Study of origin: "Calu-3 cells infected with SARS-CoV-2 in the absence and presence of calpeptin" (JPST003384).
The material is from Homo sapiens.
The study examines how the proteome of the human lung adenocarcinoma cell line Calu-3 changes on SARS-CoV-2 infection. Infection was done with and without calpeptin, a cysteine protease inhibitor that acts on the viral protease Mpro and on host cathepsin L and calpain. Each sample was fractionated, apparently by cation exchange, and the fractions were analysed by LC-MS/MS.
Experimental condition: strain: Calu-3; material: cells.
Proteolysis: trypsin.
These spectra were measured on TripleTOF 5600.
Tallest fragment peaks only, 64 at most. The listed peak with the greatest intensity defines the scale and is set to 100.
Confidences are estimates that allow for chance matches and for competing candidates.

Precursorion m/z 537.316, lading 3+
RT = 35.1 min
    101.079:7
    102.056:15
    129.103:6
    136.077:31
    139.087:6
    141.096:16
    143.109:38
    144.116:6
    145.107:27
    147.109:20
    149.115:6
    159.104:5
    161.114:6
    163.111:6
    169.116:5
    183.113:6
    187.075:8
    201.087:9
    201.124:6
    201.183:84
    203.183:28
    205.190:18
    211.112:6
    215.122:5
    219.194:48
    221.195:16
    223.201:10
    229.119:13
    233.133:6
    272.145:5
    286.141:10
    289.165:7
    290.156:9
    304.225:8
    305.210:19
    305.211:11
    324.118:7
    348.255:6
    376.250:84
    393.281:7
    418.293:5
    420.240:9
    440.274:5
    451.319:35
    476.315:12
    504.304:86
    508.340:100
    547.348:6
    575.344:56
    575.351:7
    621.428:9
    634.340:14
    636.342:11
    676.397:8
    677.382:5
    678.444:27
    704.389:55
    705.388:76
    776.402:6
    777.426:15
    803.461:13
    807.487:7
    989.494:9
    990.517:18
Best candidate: [iTRAQ8plex]-AQAEVEGLGK[iTRAQ8plex], probability 0.99
Modifications: an iTRAQ 8-plex tag on the N-terminus and an iTRAQ 8-plex tag on K10
Matched intensity: 46%
From protein: Plectin (PLEC, Q15149)
Residues: 1166-1175
Matched peaks:
508.340 y2
504.304 b2
376.250 b1
575.344 b3
704.389 b4
451.319 y1
678.444 y4
102.056 immonium E
803.461 b5
229.119 internal EV
476.315 a2
305.211 intact tag
286.141 internal VEG
201.087 internal AE
621.428 y3
676.397 a4
807.487 y5
348.255 a1
201.124 internal EV-CO
547.348 a3